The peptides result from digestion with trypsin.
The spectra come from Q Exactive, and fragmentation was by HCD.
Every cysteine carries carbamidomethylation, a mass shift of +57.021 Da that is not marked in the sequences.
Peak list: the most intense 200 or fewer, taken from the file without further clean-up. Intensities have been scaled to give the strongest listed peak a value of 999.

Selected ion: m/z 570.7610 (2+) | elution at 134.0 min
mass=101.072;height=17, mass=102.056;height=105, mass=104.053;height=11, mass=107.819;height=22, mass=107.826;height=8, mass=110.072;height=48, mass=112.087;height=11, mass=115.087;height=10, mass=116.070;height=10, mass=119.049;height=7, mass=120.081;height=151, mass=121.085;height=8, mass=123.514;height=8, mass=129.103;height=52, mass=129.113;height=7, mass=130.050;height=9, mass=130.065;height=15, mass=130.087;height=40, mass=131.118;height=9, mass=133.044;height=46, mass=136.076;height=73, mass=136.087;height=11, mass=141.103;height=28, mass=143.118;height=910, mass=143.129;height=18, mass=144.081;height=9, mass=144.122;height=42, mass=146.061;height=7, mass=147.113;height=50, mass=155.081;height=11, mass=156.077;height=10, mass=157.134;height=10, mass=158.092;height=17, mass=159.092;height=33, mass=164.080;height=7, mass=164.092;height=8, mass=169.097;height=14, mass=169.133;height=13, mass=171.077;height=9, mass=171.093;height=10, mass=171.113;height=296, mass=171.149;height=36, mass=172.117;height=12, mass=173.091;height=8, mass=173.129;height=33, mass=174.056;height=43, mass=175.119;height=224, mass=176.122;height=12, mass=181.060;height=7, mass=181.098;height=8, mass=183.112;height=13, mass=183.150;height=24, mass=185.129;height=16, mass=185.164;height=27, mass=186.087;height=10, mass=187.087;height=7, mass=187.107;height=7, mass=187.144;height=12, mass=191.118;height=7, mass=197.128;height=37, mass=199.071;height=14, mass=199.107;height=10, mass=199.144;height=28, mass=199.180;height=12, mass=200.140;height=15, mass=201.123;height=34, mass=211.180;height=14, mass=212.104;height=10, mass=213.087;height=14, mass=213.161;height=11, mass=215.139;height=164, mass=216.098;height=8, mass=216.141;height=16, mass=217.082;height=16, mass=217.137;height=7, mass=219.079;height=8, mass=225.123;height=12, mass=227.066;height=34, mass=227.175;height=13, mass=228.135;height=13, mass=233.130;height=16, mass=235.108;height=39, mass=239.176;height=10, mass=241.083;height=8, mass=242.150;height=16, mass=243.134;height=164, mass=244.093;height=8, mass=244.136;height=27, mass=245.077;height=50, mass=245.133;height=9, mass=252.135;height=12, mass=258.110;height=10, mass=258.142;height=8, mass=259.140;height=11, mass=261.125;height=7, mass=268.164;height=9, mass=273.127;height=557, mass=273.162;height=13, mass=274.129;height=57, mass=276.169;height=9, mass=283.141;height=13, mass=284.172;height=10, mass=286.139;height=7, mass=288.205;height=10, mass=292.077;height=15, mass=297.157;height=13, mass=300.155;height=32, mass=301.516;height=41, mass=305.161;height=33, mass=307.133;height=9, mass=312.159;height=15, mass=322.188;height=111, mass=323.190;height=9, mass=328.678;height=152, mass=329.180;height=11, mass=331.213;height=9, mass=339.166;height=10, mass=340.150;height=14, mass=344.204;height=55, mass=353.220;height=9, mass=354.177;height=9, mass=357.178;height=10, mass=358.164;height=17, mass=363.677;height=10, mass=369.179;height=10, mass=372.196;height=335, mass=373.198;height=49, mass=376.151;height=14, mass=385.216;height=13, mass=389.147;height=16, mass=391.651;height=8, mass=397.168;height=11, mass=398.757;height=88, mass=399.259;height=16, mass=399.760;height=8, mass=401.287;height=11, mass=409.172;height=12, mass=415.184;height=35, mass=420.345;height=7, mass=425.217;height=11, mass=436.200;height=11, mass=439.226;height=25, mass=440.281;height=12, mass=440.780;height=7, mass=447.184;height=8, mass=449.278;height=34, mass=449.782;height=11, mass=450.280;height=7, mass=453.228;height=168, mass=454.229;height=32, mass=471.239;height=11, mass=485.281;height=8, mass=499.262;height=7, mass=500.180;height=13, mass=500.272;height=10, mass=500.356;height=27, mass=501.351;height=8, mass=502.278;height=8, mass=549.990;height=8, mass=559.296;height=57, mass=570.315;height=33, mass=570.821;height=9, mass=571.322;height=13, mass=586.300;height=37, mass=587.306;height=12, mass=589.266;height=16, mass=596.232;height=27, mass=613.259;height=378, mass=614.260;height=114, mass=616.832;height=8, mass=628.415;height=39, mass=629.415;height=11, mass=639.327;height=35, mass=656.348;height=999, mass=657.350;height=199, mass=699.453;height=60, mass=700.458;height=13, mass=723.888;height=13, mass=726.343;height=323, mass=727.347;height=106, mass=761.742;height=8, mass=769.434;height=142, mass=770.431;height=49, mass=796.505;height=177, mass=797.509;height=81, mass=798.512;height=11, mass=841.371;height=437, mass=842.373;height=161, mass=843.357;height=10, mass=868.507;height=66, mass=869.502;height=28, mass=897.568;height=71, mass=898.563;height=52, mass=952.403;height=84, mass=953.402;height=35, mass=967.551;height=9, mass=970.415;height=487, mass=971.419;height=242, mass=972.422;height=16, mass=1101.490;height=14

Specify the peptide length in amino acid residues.
9 residues in total.

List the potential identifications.
GLEDLCMFR (prob. 0.99)

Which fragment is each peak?
102.056 [imm(E)]; 104.053 [imm(M)]; 112.087 [imm(R-NH3)]; 120.081 [imm(F)]; 121.085 [imm(F) isotope]; 129.113 [imm(R)]; 133.044 [imm(C(cam))]; 143.118 [a2]; 144.122 [a2 isotope]; 158.092 [y1-NH3]; 171.113 [b2]; 172.117 [b2 isotope]; 175.119 [y1]; 176.122 [y1 isotope]; 215.139 [internal-LE-CO]; 216.141 [internal-LE-CO isotope]; 217.082 [internal-ED-CO]; 225.123 [internal-LE-H2O]; 227.066 [internal-ED-H2O]; 243.134 [internal-LE]; 244.136 [internal-LE isotope]; 245.077 [internal-ED]; 292.077 [internal-CM]; 300.155 [b3]; 305.161 [y2-NH3]; 307.133 [y4^2+]; 322.188 [y2]; 323.190 [y2 isotope]; 340.150 [internal-LED-H2O]; 358.164 [internal-LED]; 363.677 [y5^2+]; 389.147 [internal-DLC]; 397.168 [b4-H2O]; 415.184 [b4]; 436.200 [y3-NH3]; 453.228 [y3]; 454.229 [y3 isotope]; 596.232 [y4-NH3]; 613.259 [y4]; 614.260 [y4 isotope]; 726.343 [y5]; 727.347 [y5 isotope]; 841.371 [y6]; 842.373 [y6 isotope]; 952.403 [y7-H2O]; 953.402 [y7-H2O isotope]; 970.415 [y7]; 971.419 [y7 isotope]; 972.422 [y7 2nd isotope]

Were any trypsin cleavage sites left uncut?
None.